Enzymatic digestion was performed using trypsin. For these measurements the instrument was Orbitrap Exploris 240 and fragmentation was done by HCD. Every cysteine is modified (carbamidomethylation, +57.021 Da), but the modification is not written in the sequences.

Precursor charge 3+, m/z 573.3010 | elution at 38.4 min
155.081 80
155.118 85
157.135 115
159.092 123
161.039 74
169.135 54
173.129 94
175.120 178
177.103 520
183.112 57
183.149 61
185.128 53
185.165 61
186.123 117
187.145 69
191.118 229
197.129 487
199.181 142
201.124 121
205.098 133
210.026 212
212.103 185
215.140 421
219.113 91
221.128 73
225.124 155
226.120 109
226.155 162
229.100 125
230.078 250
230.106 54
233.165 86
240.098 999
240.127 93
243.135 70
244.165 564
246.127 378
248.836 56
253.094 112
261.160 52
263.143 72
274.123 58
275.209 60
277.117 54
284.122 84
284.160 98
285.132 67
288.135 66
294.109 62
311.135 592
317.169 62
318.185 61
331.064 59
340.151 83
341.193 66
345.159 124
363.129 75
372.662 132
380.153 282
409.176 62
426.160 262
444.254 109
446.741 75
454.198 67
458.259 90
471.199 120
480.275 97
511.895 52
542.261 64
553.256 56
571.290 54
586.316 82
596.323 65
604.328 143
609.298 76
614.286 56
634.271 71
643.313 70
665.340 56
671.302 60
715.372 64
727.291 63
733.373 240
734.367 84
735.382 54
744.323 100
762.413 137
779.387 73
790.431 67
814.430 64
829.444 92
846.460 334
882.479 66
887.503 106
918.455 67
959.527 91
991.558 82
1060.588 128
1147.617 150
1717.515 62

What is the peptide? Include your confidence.
* ELDNVSTLLEEAEKK (prob. 99%)

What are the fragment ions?
215.140: a2
225.124: b2-H2O
243.135: b2
275.209: y2
340.151: b3-H2O
454.198: b4-H2O
458.259: y4-NH3
480.275: y8(2+)
553.256: b5-H2O
586.316: y5-H2O
604.328: y5
715.372: y6-H2O
733.373: y6
829.444: y7-NH3
846.460: y7
959.527: y8
1060.588: y9
1147.617: y10